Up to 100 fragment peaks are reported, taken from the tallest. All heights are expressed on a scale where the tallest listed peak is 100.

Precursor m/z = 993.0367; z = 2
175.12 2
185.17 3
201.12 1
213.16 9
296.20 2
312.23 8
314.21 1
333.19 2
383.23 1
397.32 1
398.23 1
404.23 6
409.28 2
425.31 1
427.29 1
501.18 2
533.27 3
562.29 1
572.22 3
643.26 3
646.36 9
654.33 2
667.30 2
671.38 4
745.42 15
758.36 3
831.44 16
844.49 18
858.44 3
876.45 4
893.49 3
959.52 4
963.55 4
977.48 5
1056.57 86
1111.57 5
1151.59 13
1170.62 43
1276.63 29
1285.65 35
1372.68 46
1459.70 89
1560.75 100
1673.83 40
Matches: {"VLVLTSSDNPDVVLEAASR": "99%"}
Molecular formula: C85H145N23O31
Calculated monoisotopic mass: 1984.0477 Da
Precursor mass error: +5.6 ppm
Bonds covered: 16 of 18
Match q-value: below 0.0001
Protein match: IMC-associated protein 1 (BN1205_031940, B9QGN3)
Location: 270-288
Taxon: Toxoplasma gondii
Stretches of unproven order: V1-L2, A17-S18
Assigned peaks: y1 at 175.12; y3 at 333.19; y4 at 404.23; y5 at 533.27; y6 at 646.36; y7 at 745.42; y8 at 844.49; y9 at 959.52; y10 at 1056.57; y11 at 1170.62; y12 at 1285.65; y13 at 1372.68; y14 at 1459.70; y15 at 1560.75; y16 at 1673.83; b2 at 213.16; b3 at 312.23; b4 at 425.31; a2 at 185.17; int. VLT-18 at 296.20; int. VLT at 314.21; int. LVLT at 427.29

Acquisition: Organisms in this study: Homo sapiens and Toxoplasma gondii RH. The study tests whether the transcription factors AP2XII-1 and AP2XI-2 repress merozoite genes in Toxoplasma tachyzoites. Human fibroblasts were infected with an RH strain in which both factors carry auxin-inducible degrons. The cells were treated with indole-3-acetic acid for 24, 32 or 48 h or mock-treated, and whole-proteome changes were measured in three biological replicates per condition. Sample conditions: strain: RH AP2XII-1 mAID / AP2XI-2 mAID; material: infected human foreskin fibroblast cells; genotype: AP2XII-1 and AP2XI-2 conditional double knockdown (auxin-inducible degron); treatment: indole-3-acetic acid (AP2 depletion); time: 48 h; medium: DMEM with 10% fetal bovine serum. The digest was prepared with trypsin. Instrument used: Q Exactive HF.